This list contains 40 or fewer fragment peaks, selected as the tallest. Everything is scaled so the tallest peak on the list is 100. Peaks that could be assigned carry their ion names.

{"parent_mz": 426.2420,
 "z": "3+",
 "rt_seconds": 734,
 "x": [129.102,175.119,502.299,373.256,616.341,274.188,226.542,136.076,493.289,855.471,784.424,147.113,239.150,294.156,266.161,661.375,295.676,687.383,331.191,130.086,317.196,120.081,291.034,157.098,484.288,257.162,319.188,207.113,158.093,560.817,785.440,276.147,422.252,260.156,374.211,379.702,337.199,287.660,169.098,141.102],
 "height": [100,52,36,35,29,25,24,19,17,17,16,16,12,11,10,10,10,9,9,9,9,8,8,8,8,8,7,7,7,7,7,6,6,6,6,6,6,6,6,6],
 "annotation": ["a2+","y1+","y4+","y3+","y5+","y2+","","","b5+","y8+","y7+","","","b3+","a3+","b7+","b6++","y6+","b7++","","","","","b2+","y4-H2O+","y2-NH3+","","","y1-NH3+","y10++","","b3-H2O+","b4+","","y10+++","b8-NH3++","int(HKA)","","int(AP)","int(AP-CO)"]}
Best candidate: GVHKAPANEVVR (0.99)
Molecular formula: C55H93N19O16; Monoisotopic mass: 1275.7048 Da; Share of listed intensity explained: 77%; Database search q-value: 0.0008; Observed mass: 1275.704 Da; Order not shown by the fragments: G1-V2

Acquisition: The sample: material: tomb wall material. Cleavage enzyme: trypsin. MS/MS acquired on Orbitrap Exploris 480.